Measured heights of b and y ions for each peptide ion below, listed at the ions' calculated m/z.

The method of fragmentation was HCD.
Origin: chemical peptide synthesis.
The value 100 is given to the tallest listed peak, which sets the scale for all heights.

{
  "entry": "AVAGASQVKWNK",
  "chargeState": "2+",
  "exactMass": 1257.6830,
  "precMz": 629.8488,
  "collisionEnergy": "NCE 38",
  "peak_list": [[147.113, 19, "y1"], [171.113, 100, "b2"], [242.150, 11, "b3"], [261.156, 29, "y2"], [299.171, 18, "b4"], [445.248, 12, "y7 2+"], [447.235, 47, "y3"], [480.767, 5, "y8 2+"], [509.277, 10, "y9 2+"], [544.796, 12, "y10 2+"], [575.330, 50, "y4"], [674.398, 23, "y5"], [802.457, 8, "y6"], [889.489, 28, "y7"], [960.526, 13, "y8"], [1017.548, 27, "y9"], [1088.585, 40, "y10"]]
}

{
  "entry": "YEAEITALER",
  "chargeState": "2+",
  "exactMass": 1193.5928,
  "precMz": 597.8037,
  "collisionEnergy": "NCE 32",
  "peak_list": [[175.119, 12, "y1"], [293.113, 74, "b2"], [295.169, 1, "y5 2+"], [304.162, 3, "y2"], [351.711, 1, "y6 2+"], [364.150, 15, "b3"], [416.232, 1, "y7 2+"], [417.246, 5, "y3"], [488.283, 12, "y4"], [493.193, 7, "b4"], [589.330, 44, "y5"], [606.277, 1, "b5"], [702.414, 36, "y6"], [831.457, 26, "y7"], [902.494, 100, "y8"], [1031.537, 13, "y9"]]
}

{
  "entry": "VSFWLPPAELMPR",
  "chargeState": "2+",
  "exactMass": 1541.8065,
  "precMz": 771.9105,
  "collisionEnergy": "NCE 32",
  "peak_list": [[175.119, 3, "y1"], [187.108, 6, "b2"], [272.172, 7, "y2"], [407.218, 3, "y7 2+"], [455.744, 20, "y8 2+"], [516.296, 4, "y4"], [520.255, 7, "b4"], [633.340, 8, "b5"], [645.339, 1, "y5"], [813.429, 7, "y7"], [910.482, 100, "y8"], [1023.566, 12, "y9"], [1209.645, 4, "y10"]]
}

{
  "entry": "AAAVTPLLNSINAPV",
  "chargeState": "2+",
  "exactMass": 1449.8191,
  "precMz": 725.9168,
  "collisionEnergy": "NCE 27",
  "peak_list": [[143.081, 2, "b2"], [214.119, 11, "b3"], [215.139, 100, "y2"], [286.176, 9, "y3"], [313.187, 7, "b4"], [400.219, 2, "y4"], [414.235, 12, "b5"], [511.287, 1, "b6"], [513.303, 1, "y5"], [600.335, 1, "y6"], [624.372, 3, "b7"], [714.378, 2, "y7"], [737.456, 6, "b8"], [827.462, 1, "y8"], [851.499, 2, "b9"], [938.531, 2, "b10"], [1037.599, 10, "y10"], [1051.615, 2, "b11"], [1138.647, 3, "y11"], [1165.658, 3, "b12"], [1236.695, 15, "b13"], [1237.715, 8, "y12"]]
}

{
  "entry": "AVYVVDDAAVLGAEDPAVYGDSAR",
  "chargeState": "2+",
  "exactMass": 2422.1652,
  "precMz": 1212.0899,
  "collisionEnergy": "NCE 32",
  "peak_list": [[171.113, 4, "b2"], [175.119, 5, "y1"], [246.156, 2, "y2"], [333.188, 24, "y3"], [334.176, 28, "b3"], [433.245, 21, "b4"], [448.215, 2, "y4"], [505.237, 11, "y5"], [532.313, 6, "b5"], [647.340, 2, "b6"], [654.297, 1, "y13 2+"], [668.300, 21, "y6"], [762.367, 4, "b7"], [767.368, 4, "y7"], [833.404, 14, "b8"], [838.405, 1, "y8"], [904.441, 20, "b9"], [935.458, 100, "y9"], [1003.509, 5, "b10"], [1050.485, 11, "y10"], [1116.594, 1, "b11"], [1173.615, 1, "b12"], [1179.528, 9, "y11"], [1250.565, 10, "y12"], [1307.586, 44, "y13"], [1420.670, 29, "y14"], [1519.739, 10, "y15"], [1590.776, 7, "y16"], [1661.813, 3, "y17"], [1776.840, 1, "y18"], [1891.867, 2, "y19"], [1990.935, 1, "y20"]]
}

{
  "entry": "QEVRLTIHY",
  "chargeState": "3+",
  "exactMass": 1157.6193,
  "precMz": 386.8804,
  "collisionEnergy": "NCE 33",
  "peak_list": [[182.081, 36, "y1"], [319.140, 100, "y2"], [401.732, 27, "y6 2+"], [432.224, 15, "y3"], [451.266, 24, "y7 2+"], [489.280, 3, "b8 2+"], [515.788, 5, "y8 2+"], [533.272, 12, "y4"], [626.362, 3, "b5"], [646.356, 6, "y5"], [727.410, 5, "b6"], [840.494, 3, "b7"]]
}

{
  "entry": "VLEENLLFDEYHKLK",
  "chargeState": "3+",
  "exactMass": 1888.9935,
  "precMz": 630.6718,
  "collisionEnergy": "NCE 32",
  "peak_list": [[147.113, 17, "y1"], [213.160, 63, "b2"], [260.197, 22, "y2"], [342.202, 7, "b3"], [344.711, 2, "y5 2+"], [388.292, 20, "y3"], [409.232, 2, "y6 2+"], [466.745, 4, "y7 2+"], [525.351, 21, "y4"], [540.280, 18, "y8 2+"], [585.288, 4, "b5"], [596.822, 20, "y9 2+"], [653.364, 14, "y10 2+"], [688.414, 19, "y5"], [698.372, 4, "b6"], [710.385, 19, "y11 2+"], [774.906, 26, "y12 2+"], [811.456, 1, "b7"], [817.457, 24, "y6"], [839.428, 52, "y13 2+"], [895.970, 24, "y14 2+"], [932.484, 44, "y7"], [1079.552, 100, "y8"], [1192.636, 54, "y9"], [1305.720, 9, "y10"], [1548.806, 2, "y12"]]
}